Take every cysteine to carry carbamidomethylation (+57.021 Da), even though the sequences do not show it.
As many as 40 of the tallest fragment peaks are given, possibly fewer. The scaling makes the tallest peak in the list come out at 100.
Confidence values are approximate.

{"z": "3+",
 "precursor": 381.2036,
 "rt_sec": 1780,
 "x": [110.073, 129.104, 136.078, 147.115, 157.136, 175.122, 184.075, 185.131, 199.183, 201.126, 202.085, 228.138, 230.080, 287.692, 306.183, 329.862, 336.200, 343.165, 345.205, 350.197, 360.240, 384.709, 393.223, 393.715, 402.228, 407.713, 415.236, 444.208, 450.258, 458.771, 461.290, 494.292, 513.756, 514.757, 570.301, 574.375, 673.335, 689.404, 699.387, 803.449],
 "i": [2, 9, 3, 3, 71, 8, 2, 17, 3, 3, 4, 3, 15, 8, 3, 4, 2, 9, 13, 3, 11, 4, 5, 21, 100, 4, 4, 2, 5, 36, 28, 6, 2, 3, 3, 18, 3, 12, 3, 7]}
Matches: {"IGTGMEHVAAR": "less likely"}
Neutral mass: 1140.589 Da
Peak assignments:
  110.073 immonium H
  175.122 y1
  514.757 y10 2+

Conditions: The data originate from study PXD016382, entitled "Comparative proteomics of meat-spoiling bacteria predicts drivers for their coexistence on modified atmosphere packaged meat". Sample details: material: bacterial cells; medium: meat simulation medium; time: exponential growth phase. For digestion, trypsin was used. Setup: Q Exactive HF-X, HCD.